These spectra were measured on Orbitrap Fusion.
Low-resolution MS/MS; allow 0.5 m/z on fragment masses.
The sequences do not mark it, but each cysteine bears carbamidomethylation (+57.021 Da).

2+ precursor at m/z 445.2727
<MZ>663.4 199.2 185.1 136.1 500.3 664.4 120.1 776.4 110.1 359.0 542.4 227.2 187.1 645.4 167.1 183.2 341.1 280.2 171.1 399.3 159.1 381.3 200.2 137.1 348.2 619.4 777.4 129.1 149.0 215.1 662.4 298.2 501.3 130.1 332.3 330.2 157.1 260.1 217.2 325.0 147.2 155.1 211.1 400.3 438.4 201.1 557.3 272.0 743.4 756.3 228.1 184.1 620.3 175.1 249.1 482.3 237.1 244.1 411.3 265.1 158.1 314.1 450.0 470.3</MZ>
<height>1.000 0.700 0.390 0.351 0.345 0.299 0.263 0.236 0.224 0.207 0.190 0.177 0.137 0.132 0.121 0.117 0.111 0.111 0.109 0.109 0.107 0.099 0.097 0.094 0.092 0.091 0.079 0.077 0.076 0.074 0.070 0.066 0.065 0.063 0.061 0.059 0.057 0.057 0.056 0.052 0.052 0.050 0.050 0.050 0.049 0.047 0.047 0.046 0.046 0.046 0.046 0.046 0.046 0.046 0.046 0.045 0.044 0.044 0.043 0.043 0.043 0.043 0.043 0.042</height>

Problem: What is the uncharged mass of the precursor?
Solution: Take the m/z, subtract 1.00728, multiply what remains by 2, and you get 888.531 Da.

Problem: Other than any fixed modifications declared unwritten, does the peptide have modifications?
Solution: Yes. Present: a heavy SILAC label on R7.

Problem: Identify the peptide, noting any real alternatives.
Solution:
* LLYTTLR(+10.01) (near certain)

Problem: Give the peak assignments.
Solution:
136.1  immonium Y
167.1  y_1-H2O
185.1  y_1
199.2  a_2
227.2  b_2
280.2  y_2-H2O
298.2  y_2
381.3  y_3-H2O
399.3  y_3
482.3  y_4-H2O
500.3  y_4
501.3  y_4 M+1
645.4  y_5-H2O
663.4  y_5
664.4  y_5 M+1
776.4  y_6
777.4  y_6 M+1

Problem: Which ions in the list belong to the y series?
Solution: y1, y2, y3, y4, y5 and y6.